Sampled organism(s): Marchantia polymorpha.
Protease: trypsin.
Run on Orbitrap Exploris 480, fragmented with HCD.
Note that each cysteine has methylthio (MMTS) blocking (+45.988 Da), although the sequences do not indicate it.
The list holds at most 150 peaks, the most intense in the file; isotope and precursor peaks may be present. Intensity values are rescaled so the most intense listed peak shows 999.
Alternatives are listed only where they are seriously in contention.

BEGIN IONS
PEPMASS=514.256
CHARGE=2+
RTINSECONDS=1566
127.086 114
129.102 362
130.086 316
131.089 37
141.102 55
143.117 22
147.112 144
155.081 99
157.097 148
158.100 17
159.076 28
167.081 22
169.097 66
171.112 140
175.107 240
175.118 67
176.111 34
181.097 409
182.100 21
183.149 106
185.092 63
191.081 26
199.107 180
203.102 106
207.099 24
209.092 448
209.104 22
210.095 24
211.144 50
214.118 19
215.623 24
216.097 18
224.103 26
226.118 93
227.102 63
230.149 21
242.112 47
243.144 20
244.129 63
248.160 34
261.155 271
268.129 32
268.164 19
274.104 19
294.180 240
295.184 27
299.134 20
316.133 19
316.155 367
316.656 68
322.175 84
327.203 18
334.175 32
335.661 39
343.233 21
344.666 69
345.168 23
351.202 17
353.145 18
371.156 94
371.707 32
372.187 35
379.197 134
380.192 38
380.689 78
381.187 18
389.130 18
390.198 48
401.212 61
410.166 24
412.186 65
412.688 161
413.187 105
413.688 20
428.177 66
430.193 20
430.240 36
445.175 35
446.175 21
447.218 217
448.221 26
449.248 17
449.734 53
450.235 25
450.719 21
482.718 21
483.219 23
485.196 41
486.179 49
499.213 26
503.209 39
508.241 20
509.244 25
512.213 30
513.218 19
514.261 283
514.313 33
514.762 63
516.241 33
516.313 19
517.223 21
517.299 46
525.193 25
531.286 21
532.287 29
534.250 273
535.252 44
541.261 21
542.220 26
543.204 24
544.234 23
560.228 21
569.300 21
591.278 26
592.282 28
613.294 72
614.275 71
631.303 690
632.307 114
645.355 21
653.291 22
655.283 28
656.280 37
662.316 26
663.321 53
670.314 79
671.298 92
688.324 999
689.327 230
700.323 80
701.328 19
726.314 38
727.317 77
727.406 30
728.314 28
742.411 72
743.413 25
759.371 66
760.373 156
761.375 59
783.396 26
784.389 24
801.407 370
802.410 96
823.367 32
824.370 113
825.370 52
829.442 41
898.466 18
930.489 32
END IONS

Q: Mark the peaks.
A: y1 +K = 147.112; y2 +N = 261.155; y3 +E = 390.198; y4 +G = 447.218; y5 +S = 534.250; y6 +P = 631.303; y6++ = 316.155; y7 +G = 688.324; y7++ = 344.666; y8 +L = 801.407; y8++ = 401.212; y9 +P = 898.466; y9++ = 449.734; b2 +EP = 227.102; y1-H2O = 129.102; y1-NH3 = 130.086; y2-H2O = 243.144; y2-NH3 = 244.129; y3-H2O = 372.187; y4-NH3 = 430.193; y5-H2O = 516.241; y5-NH3 = 517.223; y6-H2O = 613.294; y6-NH3 = 614.275; y7-H2O = 670.314; y7-NH3 = 671.298; y7-H2O++ = 335.661; y8-H2O = 783.396; b2-H2O = 209.092; b3-H2O = 322.175; b4-H2O = 379.197; a2 = 199.107; GP-CO internal = 127.086; LG-CO internal = 143.117; GP internal = 155.081; PS-CO internal = 157.097; PS-H2O internal = 167.081; LG internal = 171.112; PL-CO internal = 183.149; PS internal = 185.092; PL internal = 211.144; GPS-H2O internal = 224.103; GPS internal = 242.112; PLG internal = 268.164; SGE internal = 274.104; GPSG internal = 299.134; PSGE internal = 371.156; PSGEN internal = 485.196; y1-NH3 13C = 131.089; PS-CO internal 13C = 158.100; b2-H2O 13C = 210.095; y6++ 13C = 316.656; y7++ 13C = 345.168; y4 13C = 448.221; y9++ 13C = 450.235; y5 13C = 535.252; y6 13C = 632.307; y7 13C = 689.327; y8 13C = 802.410

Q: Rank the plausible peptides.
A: EPLGPSGENK
Probability: 0.99